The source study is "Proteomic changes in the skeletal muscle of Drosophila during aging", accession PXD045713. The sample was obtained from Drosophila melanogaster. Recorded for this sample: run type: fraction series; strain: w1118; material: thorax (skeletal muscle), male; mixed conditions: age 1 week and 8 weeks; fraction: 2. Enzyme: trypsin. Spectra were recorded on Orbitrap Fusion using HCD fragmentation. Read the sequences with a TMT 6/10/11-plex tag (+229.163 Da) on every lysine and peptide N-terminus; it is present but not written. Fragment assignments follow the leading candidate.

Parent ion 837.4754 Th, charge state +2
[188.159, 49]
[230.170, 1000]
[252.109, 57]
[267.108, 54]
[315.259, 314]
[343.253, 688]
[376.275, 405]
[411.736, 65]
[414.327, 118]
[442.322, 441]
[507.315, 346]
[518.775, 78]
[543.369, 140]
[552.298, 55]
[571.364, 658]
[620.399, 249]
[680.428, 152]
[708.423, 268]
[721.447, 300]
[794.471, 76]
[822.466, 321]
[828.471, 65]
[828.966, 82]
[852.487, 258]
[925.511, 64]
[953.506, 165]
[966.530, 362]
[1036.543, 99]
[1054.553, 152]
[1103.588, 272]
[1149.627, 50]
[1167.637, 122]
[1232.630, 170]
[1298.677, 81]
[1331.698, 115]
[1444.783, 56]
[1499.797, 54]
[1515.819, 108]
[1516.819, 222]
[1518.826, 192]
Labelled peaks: 376.275 y1+, 507.315 y2+, 620.399 y3+, 721.447 y4+, 852.487 y5+, 966.530 y6+, 1103.588 y7+, 552.298 y7++, 1232.630 y8+, 1331.698 y9+, 343.253 b1+, 442.322 b2+, 571.364 b3+, 708.423 b4+, 822.466 b5+, 411.736 b5++, 953.506 b6+, 1054.553 b7+, 1167.637 b8+, 1298.677 b9+, 1036.543 b7-H2O+, 518.775 b7-H2O++, 1149.627 b8-H2O+, 315.259 a1+, 414.327 a2+, 543.369 a3+, 680.428 a4+, 794.471 a5+, 925.511 a6+, 828.471 precursor-H2O++, 828.966 precursor-NH3++, 252.109 int HN, 267.108 int EH, 230.170 cleaved tag
Plausible peptides: {"LVEHNMTLMK": "high"}
Modified residues: only the fixed ones; Formula: C68[13C]8H130N16[15N]2O19S2; Calculated monoisotopic mass: 1672.9410 Da; Cleavages seen: 9 of 9; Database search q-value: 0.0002; Protein: Proline dehydrogenase 1, mitochondrial (slgA, Q04499); Protein positions: 148-157; Species: Drosophila melanogaster; Precursor neutral mass: 1672.936 Da